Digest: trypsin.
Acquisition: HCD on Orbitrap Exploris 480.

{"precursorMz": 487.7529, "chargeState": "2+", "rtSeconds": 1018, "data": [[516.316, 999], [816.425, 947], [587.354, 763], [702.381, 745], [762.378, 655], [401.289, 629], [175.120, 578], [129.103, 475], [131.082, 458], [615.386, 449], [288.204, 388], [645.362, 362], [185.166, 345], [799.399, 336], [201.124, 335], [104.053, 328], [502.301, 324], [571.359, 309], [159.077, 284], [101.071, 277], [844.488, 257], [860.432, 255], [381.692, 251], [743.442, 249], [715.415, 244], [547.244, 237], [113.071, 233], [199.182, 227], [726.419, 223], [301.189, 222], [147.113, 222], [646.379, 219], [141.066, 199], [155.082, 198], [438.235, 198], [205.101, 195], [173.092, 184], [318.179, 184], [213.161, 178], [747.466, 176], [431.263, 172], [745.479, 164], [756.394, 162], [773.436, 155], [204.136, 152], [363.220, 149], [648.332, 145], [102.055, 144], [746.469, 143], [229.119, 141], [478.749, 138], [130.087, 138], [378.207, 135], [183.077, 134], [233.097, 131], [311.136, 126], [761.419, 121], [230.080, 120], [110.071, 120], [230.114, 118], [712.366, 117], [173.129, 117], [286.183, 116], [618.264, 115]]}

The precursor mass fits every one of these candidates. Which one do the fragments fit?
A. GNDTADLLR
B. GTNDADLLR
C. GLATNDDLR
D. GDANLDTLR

Answer: B
b and y ion matches: 5 for A, 8 for B, 2 for C and 2 for D.

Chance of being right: 99%
Annotation: y4 516.32; y7 816.43; y5 587.35; y6 702.38; y3 401.29; y1 175.12; a2 131.08; y2 288.20; y7-NH3 799.40; b2 159.08; b2-H2O 141.07; p-H2O 2+ 478.75
Probable co-eluting peptide: MTQLALNGK (2+), giving y1 147.11; y2 204.14; b2 233.10; y3 318.18; y4 431.26; y5 502.30; y6 615.39; y7 743.44; y8 844.49